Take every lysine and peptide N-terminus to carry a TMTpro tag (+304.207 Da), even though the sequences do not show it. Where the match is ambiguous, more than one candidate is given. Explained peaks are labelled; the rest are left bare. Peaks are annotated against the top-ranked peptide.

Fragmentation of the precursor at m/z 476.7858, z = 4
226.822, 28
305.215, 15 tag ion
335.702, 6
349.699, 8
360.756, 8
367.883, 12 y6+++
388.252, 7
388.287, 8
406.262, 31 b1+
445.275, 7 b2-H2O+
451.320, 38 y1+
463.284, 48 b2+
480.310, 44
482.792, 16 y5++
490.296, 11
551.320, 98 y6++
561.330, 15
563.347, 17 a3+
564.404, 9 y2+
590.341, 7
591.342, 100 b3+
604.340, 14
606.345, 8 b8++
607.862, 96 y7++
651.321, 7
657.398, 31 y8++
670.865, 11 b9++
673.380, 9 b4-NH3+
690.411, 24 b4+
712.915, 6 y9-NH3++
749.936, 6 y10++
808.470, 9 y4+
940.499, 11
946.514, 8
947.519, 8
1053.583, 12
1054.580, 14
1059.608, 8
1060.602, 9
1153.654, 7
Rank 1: TGQVLHRDELK
Probability: 99%
Modifications: only the fixed ones; Monoisotopic mass: 1903.1136 Da; Explained intensity: 71%; Backbone bonds with an ion: 10 of 10; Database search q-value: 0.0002; From protein: Tetraacyldisaccharide 4'-kinase (lpxK, Q6MMX4); Residues: 225-235; Organism: Bdellovibrio bacteriovorus; Measured neutral mass: 1903.114 Da; Order not shown by the fragments: none

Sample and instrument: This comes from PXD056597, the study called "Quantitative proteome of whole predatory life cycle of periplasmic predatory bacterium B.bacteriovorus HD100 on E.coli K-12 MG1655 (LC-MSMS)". Sample: Bdellovibrio bacteriovorus HD100. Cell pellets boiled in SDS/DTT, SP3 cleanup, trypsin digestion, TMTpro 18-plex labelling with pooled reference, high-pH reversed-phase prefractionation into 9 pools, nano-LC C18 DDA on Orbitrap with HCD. The protease here was trypsin. Mass spectrometer: Orbitrap Fusion Lumos.